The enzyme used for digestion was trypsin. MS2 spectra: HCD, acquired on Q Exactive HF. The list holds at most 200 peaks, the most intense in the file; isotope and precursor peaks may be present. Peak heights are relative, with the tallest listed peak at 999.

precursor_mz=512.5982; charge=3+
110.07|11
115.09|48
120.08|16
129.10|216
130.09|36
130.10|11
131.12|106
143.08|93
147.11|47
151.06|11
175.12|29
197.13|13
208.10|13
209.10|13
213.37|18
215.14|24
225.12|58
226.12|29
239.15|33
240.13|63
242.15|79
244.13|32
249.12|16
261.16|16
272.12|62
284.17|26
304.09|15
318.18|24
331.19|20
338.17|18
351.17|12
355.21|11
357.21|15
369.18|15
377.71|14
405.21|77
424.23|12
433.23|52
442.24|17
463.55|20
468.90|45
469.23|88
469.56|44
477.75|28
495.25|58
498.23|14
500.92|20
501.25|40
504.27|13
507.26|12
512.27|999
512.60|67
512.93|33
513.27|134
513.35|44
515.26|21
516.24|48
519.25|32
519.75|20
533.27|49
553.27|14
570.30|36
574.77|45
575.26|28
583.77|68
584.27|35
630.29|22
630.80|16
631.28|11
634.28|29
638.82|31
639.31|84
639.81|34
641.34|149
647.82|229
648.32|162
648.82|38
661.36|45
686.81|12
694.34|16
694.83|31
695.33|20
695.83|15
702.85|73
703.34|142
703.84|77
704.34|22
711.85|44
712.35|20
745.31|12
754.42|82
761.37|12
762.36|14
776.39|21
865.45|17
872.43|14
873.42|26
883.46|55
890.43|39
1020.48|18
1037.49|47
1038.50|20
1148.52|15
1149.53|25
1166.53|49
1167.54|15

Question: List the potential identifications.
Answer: IQKEFNDKQSGNK
Est. probability: 0.99

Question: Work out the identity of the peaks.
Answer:
mz,ion
120.08,imm F
129.10,y1-18
130.09,y1-17
130.10,y1-18+i
147.11,y1
225.12,b2-17
242.15,b2
244.13,y2-17
261.16,y2
318.18,y3
331.19,y6(2+)
405.21,y4
512.60,p(3+)
512.93,p(3+)+i
515.26,y5-18
516.24,y5-17
519.25,y9(2+)
519.75,y9(2+)+i
533.27,y5
574.77,y10-18(2+)
575.26,y10-18(2+)+i
583.77,y10(2+)
584.27,y10(2+)+i
638.82,y11-18(2+)
639.31,y11-17(2+)
639.81,y11-17(2+)+i
647.82,y11(2+)
648.32,y11(2+)+i
648.82,y11(2+)+2i
661.36,y6
702.85,y12-18(2+)
703.34,y12-17(2+)
703.84,y12-17(2+)+i
704.34,y12-17(2+)+2i
711.85,y12(2+)
712.35,y12(2+)+i
776.39,y7
890.43,y8
1020.48,y9-17
1037.49,y9
1038.50,y9+i
1148.52,y10-18

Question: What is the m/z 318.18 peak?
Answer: The signal at m/z 318.18 is annotated y3: the last 3 residues (GNK), charge 1+.

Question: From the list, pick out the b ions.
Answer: b2.